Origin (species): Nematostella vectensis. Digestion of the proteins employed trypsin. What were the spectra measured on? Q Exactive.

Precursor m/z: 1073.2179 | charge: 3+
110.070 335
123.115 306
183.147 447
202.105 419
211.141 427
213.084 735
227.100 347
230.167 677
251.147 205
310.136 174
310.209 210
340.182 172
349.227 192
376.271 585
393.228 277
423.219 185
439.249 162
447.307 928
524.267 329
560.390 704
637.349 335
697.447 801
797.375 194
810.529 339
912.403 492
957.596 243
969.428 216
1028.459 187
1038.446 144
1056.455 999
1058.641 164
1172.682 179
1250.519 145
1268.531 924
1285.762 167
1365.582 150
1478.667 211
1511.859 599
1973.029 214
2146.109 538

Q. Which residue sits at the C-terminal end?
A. That is lysine (K).

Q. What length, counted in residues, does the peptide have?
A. Residue count: 24.

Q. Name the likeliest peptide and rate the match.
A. {"(tmt)-YMLC(cam)DGSPDPLVEPELNTFLHLAK(tmt)": "99%"}

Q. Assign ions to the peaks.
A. {"y1": 376.271, "y2": 447.307, "y3": 560.390, "y4": 697.447, "y4++": 349.227, "y5": 810.529, "y6": 957.596, "y7": 1058.641, "y8": 1172.682, "y9": 1285.762, "y11": 1511.859, "b1": 393.228, "b2": 524.267, "b3": 637.349, "b4": 797.375, "b5": 912.403, "b6": 969.428, "b7": 1056.455, "b9": 1268.531, "b10": 1365.582, "b11": 1478.667, "b7-H2O": 1038.446, "b9-H2O": 1250.519, "a7": 1028.459, "internal PL-CO": 183.147, "internal PL": 211.141, "internal PD": 213.084, "internal EP": 227.100, "internal LH": 251.147, "internal PDP": 310.136, "internal PLV": 310.209, "internal PEL": 340.182, "internal PDPL": 423.219, "internal PLVE": 439.249, "imm H": 110.070, "tag ion": 230.167}

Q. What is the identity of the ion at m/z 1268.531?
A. The identity of the m/z 1268.531 peak is b9: the first 9 residues (YMLCDGSPD), charge 1+.

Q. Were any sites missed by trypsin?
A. None present.

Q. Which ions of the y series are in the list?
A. y1, y2, y3, y4, y5, y6, y7, y8, y9 and y11.